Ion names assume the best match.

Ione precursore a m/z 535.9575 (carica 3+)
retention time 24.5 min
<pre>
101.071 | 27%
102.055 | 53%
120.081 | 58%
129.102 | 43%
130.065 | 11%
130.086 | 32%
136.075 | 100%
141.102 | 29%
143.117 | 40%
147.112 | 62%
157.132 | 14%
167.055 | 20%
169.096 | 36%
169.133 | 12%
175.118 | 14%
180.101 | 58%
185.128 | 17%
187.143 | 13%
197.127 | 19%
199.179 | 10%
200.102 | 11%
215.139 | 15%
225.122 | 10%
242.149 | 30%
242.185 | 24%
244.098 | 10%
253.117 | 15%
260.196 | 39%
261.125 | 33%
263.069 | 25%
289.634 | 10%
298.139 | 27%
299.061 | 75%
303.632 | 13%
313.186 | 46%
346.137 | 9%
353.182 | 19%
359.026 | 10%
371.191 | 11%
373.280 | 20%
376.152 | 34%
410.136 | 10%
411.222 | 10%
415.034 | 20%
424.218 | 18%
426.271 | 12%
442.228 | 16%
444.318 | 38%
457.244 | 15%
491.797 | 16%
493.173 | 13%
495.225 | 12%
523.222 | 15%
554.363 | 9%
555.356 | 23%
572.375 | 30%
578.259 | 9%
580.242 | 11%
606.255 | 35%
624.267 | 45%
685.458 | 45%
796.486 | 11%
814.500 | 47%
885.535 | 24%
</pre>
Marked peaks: 147.112 = y1, 120.081 = F immonium, 102.055 = E immonium, 814.500 = y7, 313.186 = internal LQA, 685.458 = y6, 624.267 = b5, 129.102 = y1-H2O, 260.196 = y2, 444.318 = y4, 606.255 = b5-H2O, 376.152 = b3, 261.125 = b2, 130.086 = y1-NH3, 572.375 = y5, 298.139 = internal PAE, 101.071 = Q immonium, 242.185 = y2-H2O, 885.535 = y8, 373.280 = y3, 197.127 = b2-CH4SO, 353.182 = internal ELQ-H2O, 442.228 = internal AELQ, 491.797 = y9^2, 523.222 = b4, 187.143 = y3^2, 426.271 = internal LQAL, 495.225 = a4, 371.191 = internal ELQ, 796.486 = y7-H2O, 411.222 = internal PAEL, 410.136 = internal M(ox)DF
Matches:
#1 LM(ox)DFTPAELQALLK, probability 0.99
Modifications: oxidation on M2
Formula: C73H120N16O22S
Theoretical neutral mass: 1604.8484 Da
Share of listed intensity explained: 57%
Bond coverage: 12 of 13
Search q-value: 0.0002
Observed mass: 1604.851 Da

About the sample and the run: Digestion enzyme: trypsin. Mass spectrometer: Q Exactive HF. Fragmentation method: HCD.